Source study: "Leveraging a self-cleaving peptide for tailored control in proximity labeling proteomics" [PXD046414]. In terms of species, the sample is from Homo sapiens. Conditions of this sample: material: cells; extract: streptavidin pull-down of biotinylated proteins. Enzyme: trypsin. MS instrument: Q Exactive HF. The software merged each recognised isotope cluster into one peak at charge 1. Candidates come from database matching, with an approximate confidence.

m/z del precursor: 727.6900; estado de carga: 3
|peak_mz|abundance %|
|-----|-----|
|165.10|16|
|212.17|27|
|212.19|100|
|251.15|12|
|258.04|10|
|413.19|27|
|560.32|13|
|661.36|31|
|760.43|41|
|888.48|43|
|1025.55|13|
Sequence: FQHLSHYDQHQVTAQVSR (high)
Modifications: none
Chemical formula: C95H141N31O29
Theoretical neutral mass: 2180.0511 Da
Intensity explained: 41%
Protein match: Mediator of RNA polymerase II transcription subunit 12 (MED12, Q93074)
Protein positions: 833-850
Protein's organism: Homo sapiens
Precursor neutral mass: 2180.048 Da
Peak assignments: 760.43 [y7] | 661.36 [y6] | 413.19 [b3] | 1025.55 [y9] | 560.32 [y5] | 251.15 [internal-HL]